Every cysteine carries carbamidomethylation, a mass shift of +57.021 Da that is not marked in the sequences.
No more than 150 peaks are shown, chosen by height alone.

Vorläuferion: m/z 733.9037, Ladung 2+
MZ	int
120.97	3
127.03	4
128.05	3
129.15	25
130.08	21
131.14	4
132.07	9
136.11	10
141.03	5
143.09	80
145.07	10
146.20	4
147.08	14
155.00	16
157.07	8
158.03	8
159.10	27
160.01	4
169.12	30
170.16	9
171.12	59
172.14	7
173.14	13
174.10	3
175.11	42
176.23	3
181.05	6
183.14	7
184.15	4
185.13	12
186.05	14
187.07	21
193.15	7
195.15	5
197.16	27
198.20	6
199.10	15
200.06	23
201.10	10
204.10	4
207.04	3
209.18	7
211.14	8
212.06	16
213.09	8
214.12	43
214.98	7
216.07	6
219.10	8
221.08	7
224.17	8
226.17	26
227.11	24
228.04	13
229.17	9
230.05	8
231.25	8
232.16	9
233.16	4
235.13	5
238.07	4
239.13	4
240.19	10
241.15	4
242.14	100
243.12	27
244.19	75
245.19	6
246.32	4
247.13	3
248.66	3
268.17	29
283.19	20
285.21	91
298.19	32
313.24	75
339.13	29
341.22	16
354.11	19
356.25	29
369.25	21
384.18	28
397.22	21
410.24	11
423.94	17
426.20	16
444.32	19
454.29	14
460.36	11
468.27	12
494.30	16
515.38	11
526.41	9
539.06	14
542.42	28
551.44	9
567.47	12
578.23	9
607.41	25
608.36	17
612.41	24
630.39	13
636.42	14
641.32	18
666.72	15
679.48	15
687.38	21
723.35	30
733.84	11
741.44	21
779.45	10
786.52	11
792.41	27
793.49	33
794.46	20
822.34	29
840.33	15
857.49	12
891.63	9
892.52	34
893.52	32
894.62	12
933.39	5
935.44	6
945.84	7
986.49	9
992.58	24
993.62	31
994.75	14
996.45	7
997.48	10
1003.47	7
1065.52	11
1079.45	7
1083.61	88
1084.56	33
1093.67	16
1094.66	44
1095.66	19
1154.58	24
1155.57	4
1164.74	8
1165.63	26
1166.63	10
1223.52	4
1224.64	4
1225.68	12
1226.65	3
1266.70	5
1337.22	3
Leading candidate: AVAAAPEAVGWTVPK, 0.99
Modifications: none | Molecular formula: C68H107N17O19 | Error: -0.0 ppm | Protein: 1D-myo-inositol 2-acetamido-2-deoxy-alpha-D-glucopyranoside deacetylase (mshB, A0R2I7) | Species: Mycolicibacterium smegmatis | Neutral mass: 1465.793 Da
Marked peaks: [(147.08, "y1 +K"), (244.19, "y2 +P"), (444.32, "y4 +TV"), (630.39, "y5 +W"), (687.38, "y6 +G"), (786.52, "y7 +V"), (857.49, "y8 +A"), (986.49, "y9 +E"), (1083.61, "y10 +P"), (542.42, "y10^2"), (1154.58, "y11 +A"), (1225.68, "y12 +A"), (171.12, "b2 +AV"), (242.14, "b3 +A"), (313.24, "b4 +A"), (384.18, "b5 +A"), (1223.52, "b13"), (129.15, "y1-H2O"), (226.17, "y2-H2O"), (224.17, "b3-H2O"), (143.09, "a2"), (214.12, "a3"), (285.21, "a4"), (356.25, "a5"), (159.10, "imm W"), (1084.56, "y10 isotope"), (1155.57, "y11 isotope"), (1224.64, "b13 isotope"), (1226.65, "y12 isotope")]

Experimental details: The specimen is from Mycolicibacterium smegmatis. Peptides were generated by digestion with trypsin. Recorded on Orbitrap Fusion. Expect fragment mass errors of up to 0.5 m/z.